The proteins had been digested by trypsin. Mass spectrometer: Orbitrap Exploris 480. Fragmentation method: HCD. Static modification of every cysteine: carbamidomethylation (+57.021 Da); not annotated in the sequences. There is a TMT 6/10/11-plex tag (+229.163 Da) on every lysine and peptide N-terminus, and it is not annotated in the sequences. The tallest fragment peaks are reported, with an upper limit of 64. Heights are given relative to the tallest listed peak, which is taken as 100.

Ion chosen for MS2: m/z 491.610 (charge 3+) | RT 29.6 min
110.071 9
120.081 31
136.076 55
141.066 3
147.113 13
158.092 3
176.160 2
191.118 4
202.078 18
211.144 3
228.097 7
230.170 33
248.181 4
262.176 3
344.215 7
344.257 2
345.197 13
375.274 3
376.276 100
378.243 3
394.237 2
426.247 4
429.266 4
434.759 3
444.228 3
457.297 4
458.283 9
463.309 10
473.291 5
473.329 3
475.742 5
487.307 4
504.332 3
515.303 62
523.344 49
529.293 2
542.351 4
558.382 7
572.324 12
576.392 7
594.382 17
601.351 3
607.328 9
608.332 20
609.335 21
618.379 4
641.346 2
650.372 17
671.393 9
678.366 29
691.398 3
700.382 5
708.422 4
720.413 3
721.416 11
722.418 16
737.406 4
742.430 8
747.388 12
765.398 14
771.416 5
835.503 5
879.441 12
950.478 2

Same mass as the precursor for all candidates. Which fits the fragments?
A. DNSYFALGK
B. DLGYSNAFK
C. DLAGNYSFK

Pick B, DLGYSNAFK. Matched b and y ions by option: 2 for A, 12 for B and 7 for C.

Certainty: almost certain, 99%
Peak labels: 376.276 y1; 523.344 y2; 262.176 y2^2; 594.382 y3; 708.422 y4; 345.197 b1; 458.283 b2; 515.303 b3; 678.366 b4; 765.398 b5; 879.441 b6; 950.478 b7; 691.398 y4-NH3; 747.388 b5-H2O; 487.307 a3; 650.372 a4; 737.406 a5; 120.081 Imm-F; 136.076 Imm-Y; 230.170 intact tag